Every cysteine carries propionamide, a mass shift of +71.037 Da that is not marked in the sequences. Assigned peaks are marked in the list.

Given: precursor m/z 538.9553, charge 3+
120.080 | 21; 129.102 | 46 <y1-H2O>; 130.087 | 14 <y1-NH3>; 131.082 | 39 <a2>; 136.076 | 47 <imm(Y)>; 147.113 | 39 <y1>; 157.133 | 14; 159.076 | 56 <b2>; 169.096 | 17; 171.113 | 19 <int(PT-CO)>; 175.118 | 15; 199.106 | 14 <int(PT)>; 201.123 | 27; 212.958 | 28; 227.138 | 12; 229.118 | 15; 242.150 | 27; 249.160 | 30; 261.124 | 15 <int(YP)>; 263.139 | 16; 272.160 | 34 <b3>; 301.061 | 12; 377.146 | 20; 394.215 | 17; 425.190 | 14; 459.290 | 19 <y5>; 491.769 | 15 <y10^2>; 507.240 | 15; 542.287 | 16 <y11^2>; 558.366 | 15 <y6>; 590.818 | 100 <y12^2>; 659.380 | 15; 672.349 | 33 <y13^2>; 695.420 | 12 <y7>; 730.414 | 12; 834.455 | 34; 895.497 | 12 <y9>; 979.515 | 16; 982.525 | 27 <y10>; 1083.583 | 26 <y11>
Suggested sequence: SAIYPTSAEHVGAALK, probability 99%
Mods: none | Chemical formula: C72H115N19O23 | Precursor error: +1.7 ppm | Bonds covered: 10 of 15 | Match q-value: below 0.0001 | Protein: Mitochondrial peptide methionine sulfoxide reductase (MSRA, P54149) | Protein positions: 157-172 | Species: Bos taurus

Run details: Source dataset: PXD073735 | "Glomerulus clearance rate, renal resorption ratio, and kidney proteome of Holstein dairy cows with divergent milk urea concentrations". The sample originates from Bos taurus. Sample details: strain: German Holstein; material: kidney cortex and medulla; medium: total mixed ration, 15% crude protein. Digestion of the proteins employed trypsin. Data acquired on Q Exactive HF.